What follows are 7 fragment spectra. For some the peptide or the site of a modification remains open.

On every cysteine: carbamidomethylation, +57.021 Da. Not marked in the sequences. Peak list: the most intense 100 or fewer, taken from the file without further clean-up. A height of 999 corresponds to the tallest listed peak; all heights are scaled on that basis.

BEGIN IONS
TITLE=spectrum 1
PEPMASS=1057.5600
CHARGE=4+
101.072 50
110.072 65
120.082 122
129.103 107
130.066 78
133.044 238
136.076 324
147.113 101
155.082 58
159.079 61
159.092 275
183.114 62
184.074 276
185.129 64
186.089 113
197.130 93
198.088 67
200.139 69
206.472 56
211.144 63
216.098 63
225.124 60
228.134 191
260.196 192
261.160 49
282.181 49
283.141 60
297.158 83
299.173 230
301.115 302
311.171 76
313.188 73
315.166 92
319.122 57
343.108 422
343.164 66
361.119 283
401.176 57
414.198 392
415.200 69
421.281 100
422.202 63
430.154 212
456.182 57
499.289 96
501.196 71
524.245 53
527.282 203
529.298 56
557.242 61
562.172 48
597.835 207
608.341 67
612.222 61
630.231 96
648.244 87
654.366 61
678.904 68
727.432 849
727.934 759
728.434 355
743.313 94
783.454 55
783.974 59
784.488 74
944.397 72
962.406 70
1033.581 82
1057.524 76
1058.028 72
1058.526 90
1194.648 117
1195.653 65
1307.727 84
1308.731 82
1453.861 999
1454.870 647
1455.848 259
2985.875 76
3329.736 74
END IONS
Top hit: EACWTISNITAGNSAQIQSVIDANIIPPLIHLLSHADLK with an M+3 precursor (confidence 0.40); or EACWTISNITAGN(deam)SAQIQSVIDANIIPPLIHLLSHADLK with an M+2 precursor (confidence 0.05); or EACWTISNITAGNSAQIQSVIDAN(deam)IIPPLIHLLSHADLK with an M+2 precursor (confidence 0.05)
Either deamidation, or the instrument picked a heavier isotope.
Observed mass: 4226.211 Da (M+3 peak)
Fragment ions, taking the likeliest candidate:
  1453.861 y13
  727.432 y13++
  727.934 y13++ isotope
  1454.870 y13 isotope
  343.108 b3-H2O
  414.198 IDAN internal
  728.434 y13++ 2nd isotope
  301.115 DAN internal
  361.119 b3
  159.092 imm(W)
  133.044 imm(C(cam))
  299.173 ANI internal
  260.196 y2
  129.103 y1-H2O
  147.113 y1
  421.281 IIPP internal
  630.231 b5-H2O
  743.313 b6-H2O
  315.166 ISN internal
  648.244 b5
  297.158 ISN-H2O internal
  1033.581 y9
  313.188 AQI internal
  944.397 b8-H2O
  962.406 b8
  415.200 IDAN internal isotope
  678.904 y12++
  110.072 imm(H)
  783.974 y14++
  401.176 NSAQ internal
  101.072 imm(Q)

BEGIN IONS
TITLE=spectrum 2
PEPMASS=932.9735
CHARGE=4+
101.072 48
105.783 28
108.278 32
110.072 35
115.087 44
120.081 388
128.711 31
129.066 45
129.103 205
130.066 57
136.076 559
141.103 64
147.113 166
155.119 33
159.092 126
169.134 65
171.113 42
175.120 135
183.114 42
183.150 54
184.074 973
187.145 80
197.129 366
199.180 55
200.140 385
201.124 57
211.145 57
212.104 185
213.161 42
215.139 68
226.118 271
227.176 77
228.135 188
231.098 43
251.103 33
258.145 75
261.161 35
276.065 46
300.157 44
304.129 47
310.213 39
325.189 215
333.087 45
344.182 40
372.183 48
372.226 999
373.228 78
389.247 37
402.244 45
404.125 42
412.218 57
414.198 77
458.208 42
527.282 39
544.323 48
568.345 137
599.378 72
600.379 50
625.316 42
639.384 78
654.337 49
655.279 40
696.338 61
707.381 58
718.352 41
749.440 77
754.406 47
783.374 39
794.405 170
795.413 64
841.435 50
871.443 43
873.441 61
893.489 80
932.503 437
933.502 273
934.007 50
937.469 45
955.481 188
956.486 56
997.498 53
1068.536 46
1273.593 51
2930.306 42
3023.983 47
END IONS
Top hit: NIGEITELAGCDYLTISPNLLEELLNSDAPVPQK with an M+2 precursor (confidence 0.60); or NIGEITELAGCDYLTISPN(deam)LLEELLNSDAPVPQK with an M+1 precursor (confidence 0.30)
Either deamidation, or the instrument picked a heavier isotope.
Species: Neurospora crassa
Observed mass: 3727.865 Da (M+2 peak)
Fragment ions, taking the likeliest candidate:
  372.226 y3
  136.076 imm(Y)
  200.140 a2
  325.189 PNL internal
  129.103 y1-H2O
  228.135 b2
  955.481 y9
  147.113 y1
  568.345 y5
  639.384 y6
  373.228 y3 isotope
  414.198 b4
  258.145 y2-NH3
  412.218 y8-H2O++
  956.486 y9 isotope
  1273.593 b12
  841.435 y8
  101.072 imm(Q)
  754.406 y7
  333.087 GCD internal
  937.469 y9-H2O
  300.157 IGE internal
  404.125 AGCD internal
  344.182 EIT internal
  527.282 b5

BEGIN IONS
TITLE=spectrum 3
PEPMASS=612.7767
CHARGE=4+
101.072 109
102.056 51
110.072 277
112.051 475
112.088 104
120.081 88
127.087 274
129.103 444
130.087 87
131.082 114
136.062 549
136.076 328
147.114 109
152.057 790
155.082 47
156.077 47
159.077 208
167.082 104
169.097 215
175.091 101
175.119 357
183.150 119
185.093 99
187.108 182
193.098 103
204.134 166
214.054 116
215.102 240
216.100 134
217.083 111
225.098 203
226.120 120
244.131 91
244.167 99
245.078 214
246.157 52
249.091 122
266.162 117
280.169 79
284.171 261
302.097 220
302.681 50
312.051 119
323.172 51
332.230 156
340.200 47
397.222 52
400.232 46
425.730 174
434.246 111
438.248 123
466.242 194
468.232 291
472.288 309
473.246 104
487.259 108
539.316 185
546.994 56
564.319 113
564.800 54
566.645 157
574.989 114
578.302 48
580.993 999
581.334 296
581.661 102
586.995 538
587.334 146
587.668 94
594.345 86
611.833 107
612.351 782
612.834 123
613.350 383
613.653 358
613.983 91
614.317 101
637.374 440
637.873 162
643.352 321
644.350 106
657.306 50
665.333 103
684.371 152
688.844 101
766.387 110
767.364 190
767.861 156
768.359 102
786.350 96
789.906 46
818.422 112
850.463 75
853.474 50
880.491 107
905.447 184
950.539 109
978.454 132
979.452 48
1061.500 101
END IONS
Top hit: VDEGYISQGPNKT(ph)PDTSMDKGK with an M+1 precursor (confidence 0.65); or VDEGYIS(ph)QGPNKTPDTSMDKGK with an M+1 precursor (confidence 0.15); or VDEGY(ph)ISQGPNKTPDTSMDKGK with an M+1 precursor (confidence 0.05)
The doubt is over which residue is modified.
Species: Neurospora crassa
Observed mass: 2447.078 Da (M+1 peak)
Fragment ions, taking the likeliest candidate:
  129.103 y1-H2O
  136.076 imm(Y)
  215.102 b2
  187.108 a2
  204.134 y2
  332.230 y3
  978.454 y9
  766.387 y7
  101.072 imm(Q)
  147.114 y1
  665.333 y6
  1061.500 y10-H3PO4
  130.087 y1-NH3
  102.056 imm(E)
  578.302 y5
  979.452 y9 isotope

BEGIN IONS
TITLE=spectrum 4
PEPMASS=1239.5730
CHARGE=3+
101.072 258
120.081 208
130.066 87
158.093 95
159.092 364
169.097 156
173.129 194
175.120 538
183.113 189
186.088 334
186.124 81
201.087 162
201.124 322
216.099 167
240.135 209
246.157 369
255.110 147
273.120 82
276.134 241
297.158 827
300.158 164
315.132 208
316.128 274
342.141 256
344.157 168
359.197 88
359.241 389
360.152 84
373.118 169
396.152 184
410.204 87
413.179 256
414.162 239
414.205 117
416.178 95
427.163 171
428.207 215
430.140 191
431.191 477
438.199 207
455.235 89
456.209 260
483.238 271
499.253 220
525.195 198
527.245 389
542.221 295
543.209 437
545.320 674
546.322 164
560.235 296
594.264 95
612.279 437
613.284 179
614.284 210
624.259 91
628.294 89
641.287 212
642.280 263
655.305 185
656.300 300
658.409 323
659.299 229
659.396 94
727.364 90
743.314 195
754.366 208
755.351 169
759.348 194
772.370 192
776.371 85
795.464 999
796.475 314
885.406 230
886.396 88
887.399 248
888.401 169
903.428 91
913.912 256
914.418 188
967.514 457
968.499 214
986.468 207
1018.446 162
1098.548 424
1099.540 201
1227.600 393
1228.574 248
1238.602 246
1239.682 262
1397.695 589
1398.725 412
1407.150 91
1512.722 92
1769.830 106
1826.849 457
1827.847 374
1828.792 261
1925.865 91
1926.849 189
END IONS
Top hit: ISGTNAEVMPAQWEFQVGPCDGIEMGDHLWLAR with an M+2 precursor (confidence 0.95)
Chemical formula: C163H244N44O50S3
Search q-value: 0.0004
Species: Neurospora crassa
Observed mass: 3715.697 Da (M+2 peak)
Fragment ions:
  795.464 y6
  297.158 PAQ internal
  545.320 y4
  1397.695 y12
  175.120 y1
  967.514 y8
  1826.849 y16
  612.279 PAQWE internal
  1098.548 y9
  1227.600 y10
  527.245 b6-NH3
  359.241 y3
  1827.847 y16 isotope
  246.157 y2
  159.092 imm(W)
  186.088 NA internal
  658.409 y5
  201.124 b2
  656.300 b7-NH3
  316.128 WE internal
  483.238 PAQW internal
  456.209 b5-NH3
  101.072 imm(Q)
  913.912 y16++
  887.399 b9-NH3 isotope
  276.134 FQ internal
  885.406 y15++
  614.284 PAQWE internal 2nd isotope
  240.135 b3-H2O
  315.132 NAE internal
  120.081 imm(F)
  754.366 b8-H2O
  759.348 PAQWEF internal
  173.129 a2
  772.370 b8
  430.140 GPCD internal
  183.113 b2-H2O
  914.418 y16++ isotope
  655.305 b7-H2O
  613.284 PAQWE internal isotope
  888.401 b9-NH3 2nd isotope
  373.118 PCD internal
  755.351 b8-NH3
  344.157 GTNA internal
  216.099 TN internal
  546.322 y4 isotope
  300.158 AEV internal
  201.087 AE internal
  169.097 PA internal
  255.110 GTN-H2O internal
  1769.830 y15
  416.178 TNAE internal
  158.093 y1-NH3
  1512.722 y13
  903.428 b9
  1925.865 y17
  455.235 b5-H2O
  886.396 b9-NH3
  359.197 b4
  360.152 SGTN internal
  273.120 GTN internal

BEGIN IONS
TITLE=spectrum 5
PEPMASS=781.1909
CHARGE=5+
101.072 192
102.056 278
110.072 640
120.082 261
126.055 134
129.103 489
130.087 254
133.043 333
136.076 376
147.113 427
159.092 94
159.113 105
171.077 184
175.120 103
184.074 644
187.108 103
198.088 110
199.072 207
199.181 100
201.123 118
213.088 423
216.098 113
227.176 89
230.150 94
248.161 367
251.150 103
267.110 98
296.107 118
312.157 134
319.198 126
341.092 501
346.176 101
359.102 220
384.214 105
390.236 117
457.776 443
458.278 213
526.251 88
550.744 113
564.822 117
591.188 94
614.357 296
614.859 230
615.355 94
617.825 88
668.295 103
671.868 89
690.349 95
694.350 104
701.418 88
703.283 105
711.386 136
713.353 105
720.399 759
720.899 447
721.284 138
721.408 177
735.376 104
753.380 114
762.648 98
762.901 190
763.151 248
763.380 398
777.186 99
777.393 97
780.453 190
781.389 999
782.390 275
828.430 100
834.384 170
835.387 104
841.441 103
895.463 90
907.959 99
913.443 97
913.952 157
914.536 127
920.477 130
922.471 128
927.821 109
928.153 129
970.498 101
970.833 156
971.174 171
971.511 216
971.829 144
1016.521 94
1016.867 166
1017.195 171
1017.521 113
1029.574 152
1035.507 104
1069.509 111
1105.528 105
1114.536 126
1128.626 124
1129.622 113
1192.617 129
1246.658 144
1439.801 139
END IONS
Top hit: QSCYSLIHEVLDRLEIESASEPDVVDGRPTLAATK with an M+3 precursor (confidence 0.95)
Chemical formula: C167H272N46O59S
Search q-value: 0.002
Species: Neurospora crassa
Observed mass: 3900.918 Da (M+3 peak)
Fragment ions:
  720.399 y14++
  110.072 imm(H)
  129.103 y1-H2O
  720.899 y14++ isotope
  457.776 y9++
  147.113 y1
  213.088 PD internal
  136.076 imm(Y)
  248.161 y2
  133.043 imm(C(cam))
  614.357 y12++
  102.056 imm(E)
  130.087 y1-NH3
  614.859 y12++ isotope
  359.102 b3-NH3
  458.278 y9++ isotope
  199.072 b2-NH3
  101.072 a1
  834.384 b7-H2O
  913.952 b15-NH3++
  1029.574 y10
  1439.801 y14
  711.386 y14-H2O++
  312.157 PDV internal
  928.153 y26+++ isotope
  922.471 b15++
  914.536 y9
  319.198 y3
  1128.626 y11
  201.123 SL internal
  564.822 y11++
  390.236 y4
  550.744 b9-H2O++
  216.098 b2
  1129.622 y11 isotope
  198.088 b2-H2O
  927.821 y26+++
  835.387 b7-H2O isotope
  187.108 y4-NH3++
  251.150 IH internal
  970.498 b16-NH3++
  199.181 LI-CO internal
  828.430 y16++
  777.186 prec-NH3^5
  267.110 HE internal
  913.443 b15-H2O++
  777.393 prec-NH3^5 isotope
  230.150 y2-H2O
  1016.521 y28+++
  615.355 y12++ 2nd isotope
  671.868 y13++
  227.176 LI internal
  526.251 PDVVD internal
  701.418 y7

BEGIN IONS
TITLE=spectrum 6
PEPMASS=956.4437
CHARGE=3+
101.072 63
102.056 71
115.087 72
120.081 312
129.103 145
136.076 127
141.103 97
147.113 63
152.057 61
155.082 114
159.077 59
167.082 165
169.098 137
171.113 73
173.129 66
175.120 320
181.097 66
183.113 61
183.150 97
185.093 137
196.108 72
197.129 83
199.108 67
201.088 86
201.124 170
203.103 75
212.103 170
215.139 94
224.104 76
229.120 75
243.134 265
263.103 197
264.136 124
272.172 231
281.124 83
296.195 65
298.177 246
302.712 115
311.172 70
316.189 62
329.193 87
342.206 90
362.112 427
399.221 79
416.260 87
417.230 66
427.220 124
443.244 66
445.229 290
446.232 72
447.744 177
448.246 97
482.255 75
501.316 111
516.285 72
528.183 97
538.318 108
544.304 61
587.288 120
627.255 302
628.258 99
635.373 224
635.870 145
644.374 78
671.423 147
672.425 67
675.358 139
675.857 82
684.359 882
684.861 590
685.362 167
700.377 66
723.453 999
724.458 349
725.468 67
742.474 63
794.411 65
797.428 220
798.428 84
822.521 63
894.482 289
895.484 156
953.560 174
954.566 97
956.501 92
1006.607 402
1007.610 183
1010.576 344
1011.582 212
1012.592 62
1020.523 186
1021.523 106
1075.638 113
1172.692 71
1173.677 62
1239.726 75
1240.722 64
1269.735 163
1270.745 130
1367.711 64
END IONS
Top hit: FDTPGPLSENVLS(ph)PNVGS(ph)PPLGSNGPR with an M+2 precursor (confidence 0.55); or FDT(ph)PGPLSENVLSPNVGS(ph)PPLGSNGPR with an M+2 precursor (confidence 0.20); or FDTPGPLS(ph)ENVLSPNVGS(ph)PPLGSNGPR with an M+2 precursor (confidence 0.05)
The doubt is over which residue is modified.
Species: Neurospora crassa
Observed mass: 2866.309 Da (M+2 peak)
Fragment ions, taking the likeliest candidate:
  175.120 y1
  120.081 imm(F)
  894.482 y9
  272.172 y2
  797.428 y8
  263.103 b2
  1020.523 y11-H3PO4
  447.744 y9++
  895.484 y9 isotope
  587.288 y6
  1021.523 y11-H3PO4 isotope
  448.246 y9++ isotope
  329.193 y3
  798.428 y8 isotope
  399.221 y8++
  482.255 y10-H3PO4++
  102.056 imm(E)
  443.244 y4
  700.377 y7

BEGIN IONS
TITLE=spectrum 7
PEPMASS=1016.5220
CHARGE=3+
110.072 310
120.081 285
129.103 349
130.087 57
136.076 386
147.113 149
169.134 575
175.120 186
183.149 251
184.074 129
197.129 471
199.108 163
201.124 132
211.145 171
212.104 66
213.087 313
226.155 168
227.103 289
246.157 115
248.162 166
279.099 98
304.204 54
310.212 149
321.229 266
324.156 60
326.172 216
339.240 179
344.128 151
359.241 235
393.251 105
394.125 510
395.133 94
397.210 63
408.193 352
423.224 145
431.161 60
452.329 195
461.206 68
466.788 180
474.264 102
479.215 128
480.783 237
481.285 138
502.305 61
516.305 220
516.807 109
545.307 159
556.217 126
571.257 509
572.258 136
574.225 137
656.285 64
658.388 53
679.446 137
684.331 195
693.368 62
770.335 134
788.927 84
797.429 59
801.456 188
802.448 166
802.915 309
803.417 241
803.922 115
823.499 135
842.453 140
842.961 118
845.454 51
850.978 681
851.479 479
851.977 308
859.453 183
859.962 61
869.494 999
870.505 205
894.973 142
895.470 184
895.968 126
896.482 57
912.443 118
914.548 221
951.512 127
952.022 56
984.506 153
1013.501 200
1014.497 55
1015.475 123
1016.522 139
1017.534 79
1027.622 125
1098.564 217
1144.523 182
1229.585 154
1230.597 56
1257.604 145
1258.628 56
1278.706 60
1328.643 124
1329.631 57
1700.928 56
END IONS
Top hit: KPIIGAVSGHALGGGCELALMTDIIYCTK with an M+2 precursor (confidence 0.95)
Chemical formula: C133H221N35O40S3
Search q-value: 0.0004
Species: Neurospora crassa
Observed mass: 3046.544 Da (M+2 peak)
Fragment ions:
  571.257 y4
  136.076 imm(Y)
  408.193 y3
  129.103 y1-H2O
  110.072 imm(H)
  802.915 b17++
  321.229 b3-H2O
  803.417 b17++ isotope
  480.783 b10++
  516.305 b11++
  1013.501 y8
  684.331 y5
  452.329 b4
  895.470 b19++ isotope
  859.453 b18++
  1144.523 y9
  339.240 b3
  226.155 b2
  248.162 y2
  147.113 y1
  1257.604 y10
  894.973 b19++
  481.285 b10++ isotope
  679.446 b7
  572.258 y4 isotope
  823.499 b9
  951.512 b20++
  895.968 b19++ 2nd isotope
  1328.643 y11
  912.443 y7
  803.922 b17++ 2nd isotope
  516.807 b11++ isotope
  461.206 LMTD internal
  859.962 b18++ isotope
  797.429 y6
  130.087 y1-NH3
  952.022 b20++ isotope
  1014.497 y8 isotope
  658.388 b15++

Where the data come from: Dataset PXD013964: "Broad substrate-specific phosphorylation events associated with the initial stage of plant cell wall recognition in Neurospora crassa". Species: Neurospora crassa. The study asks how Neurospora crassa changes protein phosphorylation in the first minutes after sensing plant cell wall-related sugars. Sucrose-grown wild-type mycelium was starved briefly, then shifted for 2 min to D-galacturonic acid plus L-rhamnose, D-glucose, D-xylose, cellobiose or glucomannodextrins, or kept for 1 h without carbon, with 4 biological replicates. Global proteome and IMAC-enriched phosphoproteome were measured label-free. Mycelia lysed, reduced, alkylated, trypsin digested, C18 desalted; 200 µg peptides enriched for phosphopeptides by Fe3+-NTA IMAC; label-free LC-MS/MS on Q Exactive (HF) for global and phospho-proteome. Cleavage enzyme: trypsin.